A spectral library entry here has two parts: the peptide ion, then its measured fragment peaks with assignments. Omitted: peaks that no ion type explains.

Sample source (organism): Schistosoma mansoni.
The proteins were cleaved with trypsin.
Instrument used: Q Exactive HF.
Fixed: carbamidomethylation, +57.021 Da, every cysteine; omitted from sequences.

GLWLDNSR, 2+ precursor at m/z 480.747
86.0969 619 imm L/I
87.0554 13 imm N
143.1174 434 a2
158.0916 20 y1-NH3
159.0914 865 imm W
171.1125 84 b2
175.1185 90 y1
202.0814 12 internal NS
229.1179 15 internal LD
262.1500 18 y2
357.1908 34 b3
359.1662 11 y3-NH3
376.1925 334 y3
387.1817 29 y6-NH3++
415.1965 14 internal WLD
474.1937 36 y4-NH3
491.2198 598 y4
587.2804 38 y5-NH3
604.3032 999 y5
773.3618 24 y6-NH3
790.3832 492 y6
Confidence in the match: 0.99

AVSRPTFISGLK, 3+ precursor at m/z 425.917
120.0808 490 imm F
129.1022 430 y1-H2O
130.0862 529 y1-NH3
143.1174 999 a2
147.1123 651 y1
171.1120 129 b2
173.1284 102 internal IS-CO
201.1229 31 internal IS
242.1856 29 y2-H2O
244.1399 108 internal SR
260.1962 198 y2
317.2170 129 y3
404.2491 289 y4
414.2451 24 b4
517.3350 117 y5
594.3352 26 b6-H2O
612.3471 61 b6
664.3987 63 y6
731.4202 84 a7
759.4132 147 b7
844.4931 22 y8-H2O
862.5024 311 y8
931.5341 549 a9
959.5247 239 b9
1105.6349 355 y10
1204.7004 76 y11
Confidence in the match: 0.99

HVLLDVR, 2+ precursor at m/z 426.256
72.0812 483 imm V
86.0965 999 imm L/I
88.0395 51 imm D
110.0713 802 imm H
158.0923 85 y1-NH3
175.1184 240 y1
209.1389 235 a2
237.1338 126 b2
274.1866 325 y2
332.2077 29 b3-H2O
615.3799 211 y5
Confidence in the match: 0.95